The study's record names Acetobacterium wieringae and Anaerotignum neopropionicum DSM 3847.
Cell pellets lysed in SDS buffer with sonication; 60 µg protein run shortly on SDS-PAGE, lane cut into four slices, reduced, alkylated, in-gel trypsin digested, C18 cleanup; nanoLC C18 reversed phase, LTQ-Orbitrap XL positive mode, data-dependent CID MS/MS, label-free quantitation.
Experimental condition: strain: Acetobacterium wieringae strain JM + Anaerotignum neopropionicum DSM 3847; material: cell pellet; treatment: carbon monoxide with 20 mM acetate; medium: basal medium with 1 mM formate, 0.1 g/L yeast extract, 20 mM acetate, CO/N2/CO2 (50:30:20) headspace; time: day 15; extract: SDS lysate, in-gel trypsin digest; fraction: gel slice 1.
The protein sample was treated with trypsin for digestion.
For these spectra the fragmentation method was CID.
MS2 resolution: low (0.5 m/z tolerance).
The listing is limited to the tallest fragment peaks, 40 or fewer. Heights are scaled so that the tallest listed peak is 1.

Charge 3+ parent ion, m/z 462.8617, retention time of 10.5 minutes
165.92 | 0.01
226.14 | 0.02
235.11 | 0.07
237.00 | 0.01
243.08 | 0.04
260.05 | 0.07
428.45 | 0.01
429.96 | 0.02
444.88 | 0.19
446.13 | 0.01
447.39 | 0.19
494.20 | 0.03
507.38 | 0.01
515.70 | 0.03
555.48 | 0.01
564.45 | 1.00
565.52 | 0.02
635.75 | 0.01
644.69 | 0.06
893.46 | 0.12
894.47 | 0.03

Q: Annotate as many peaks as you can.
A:
893.46,y7
447.39,y7++
515.70,y8++ +H
564.45,y9++ +P
644.69,y10++ +C(+57.02)
260.05,b2 +VC(+57.02)
494.20,b4 +PH
243.08,b2-NH3
894.47,y7 isotope

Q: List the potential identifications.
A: VC(+57.02)PHPC(+57.02)ETAC(+57.02)R
Estimated confidence: firm

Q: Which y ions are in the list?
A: y7, y8, y9 and y10.

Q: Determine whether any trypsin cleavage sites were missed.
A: No, none.